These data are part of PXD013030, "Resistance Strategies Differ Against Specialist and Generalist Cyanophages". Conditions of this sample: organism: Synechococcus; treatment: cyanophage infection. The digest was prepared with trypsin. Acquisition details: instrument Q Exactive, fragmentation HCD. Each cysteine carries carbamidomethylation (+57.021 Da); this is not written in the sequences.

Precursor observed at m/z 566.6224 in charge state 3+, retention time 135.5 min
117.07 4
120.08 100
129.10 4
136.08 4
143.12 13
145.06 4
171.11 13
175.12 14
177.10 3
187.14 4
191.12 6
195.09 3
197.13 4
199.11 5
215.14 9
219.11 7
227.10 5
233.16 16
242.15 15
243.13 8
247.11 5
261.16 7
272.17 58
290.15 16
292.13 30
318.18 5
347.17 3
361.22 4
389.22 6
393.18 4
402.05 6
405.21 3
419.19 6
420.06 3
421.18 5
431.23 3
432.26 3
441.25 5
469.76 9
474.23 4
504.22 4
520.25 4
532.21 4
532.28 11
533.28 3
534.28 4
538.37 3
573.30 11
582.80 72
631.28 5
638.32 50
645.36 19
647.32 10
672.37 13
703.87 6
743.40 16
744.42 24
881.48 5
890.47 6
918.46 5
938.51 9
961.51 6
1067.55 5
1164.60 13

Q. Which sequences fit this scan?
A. SGFIEPEGHVILEDR (confidence 99%)

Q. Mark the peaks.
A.
m/z 117.07: a2
m/z 120.08: immonium F
m/z 145.06: b2
m/z 175.12: y1
m/z 195.09: internal-GH
m/z 199.11: internal-EP-CO
m/z 215.14: internal-IE-CO
m/z 227.10: internal-EP
m/z 233.16: internal-FI-CO
m/z 243.13: internal-IE
m/z 261.16: internal-FI
m/z 290.15: y2
m/z 292.13: b3
m/z 318.18: internal-GFI
m/z 405.21: b4
m/z 419.19: y3
m/z 441.25: y7++
m/z 469.76: y8++
m/z 520.25: internal-PEGHV
m/z 534.28: y9++
m/z 582.80: y10++
m/z 638.32: y11-H2O++
m/z 645.36: y5
m/z 647.32: y11++
m/z 703.87: y12++
m/z 744.42: y6
m/z 881.48: y7
m/z 938.51: y8
m/z 1067.55: y9
m/z 1164.60: y10
Probable second peptide in the scan: GIAFAVVSDPR, charge 2, m/z 566.31; its peaks: b2 171.11, b3 242.15, y2 272.17, b4 389.22, y4 474.23, y5 573.30, y6 672.37, y7 743.40, y8 890.47, y9 961.51